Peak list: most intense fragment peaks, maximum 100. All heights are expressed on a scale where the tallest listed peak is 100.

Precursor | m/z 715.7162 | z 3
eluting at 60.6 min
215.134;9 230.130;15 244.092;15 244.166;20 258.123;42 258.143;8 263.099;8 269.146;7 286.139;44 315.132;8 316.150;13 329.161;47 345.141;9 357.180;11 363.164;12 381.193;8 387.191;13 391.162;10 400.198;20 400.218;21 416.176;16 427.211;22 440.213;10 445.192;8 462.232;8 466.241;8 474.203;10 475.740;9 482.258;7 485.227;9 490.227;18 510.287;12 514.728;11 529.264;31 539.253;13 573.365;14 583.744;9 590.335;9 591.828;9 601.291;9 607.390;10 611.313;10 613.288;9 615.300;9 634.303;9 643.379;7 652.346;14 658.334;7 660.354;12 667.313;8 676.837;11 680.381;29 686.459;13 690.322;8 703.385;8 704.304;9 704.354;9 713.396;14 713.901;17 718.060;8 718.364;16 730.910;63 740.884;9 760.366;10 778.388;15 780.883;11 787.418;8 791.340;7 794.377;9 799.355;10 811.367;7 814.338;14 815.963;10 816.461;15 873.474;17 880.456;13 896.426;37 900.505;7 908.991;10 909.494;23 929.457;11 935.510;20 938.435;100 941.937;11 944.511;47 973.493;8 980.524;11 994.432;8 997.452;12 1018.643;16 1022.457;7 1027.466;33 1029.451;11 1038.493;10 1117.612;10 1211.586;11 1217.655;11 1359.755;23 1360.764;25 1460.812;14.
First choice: AWAADGITPEDINALHLIPK [90%]
Mods: none
Error: +0.1 ppm
Cleavages seen: 9 of 19
Neutral mass: 2144.127 Da
Peptide ends: one end was not made by the enzyme
Order taken from the database: A1-W2, G6-I7, P9-D11, I12-L15, H16-I18, P19-K20
Explained peaks:
230.130 a2
244.092 internal ADG
244.166 y2
258.123 b2
286.139 internal DGI
315.132 internal AADG
329.161 b3
400.198 b4
607.390 y5
667.313 b7-H2O
680.381 y12++
730.910 y13++
815.963 y15++
816.461 y15++ isotope
873.474 y16++
908.991 y17++
935.510 y18-H2O++
944.511 y18++
1018.643 y9
1359.755 y12
1360.764 y12 isotope
1460.812 y13

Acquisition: The origin of the sample is Arabidopsis thaliana. Recorded for this sample: extract: IgG bead affinity purification, in-gel tryptic digest. enzyme=trypsin. The instrument in this experiment was maXis.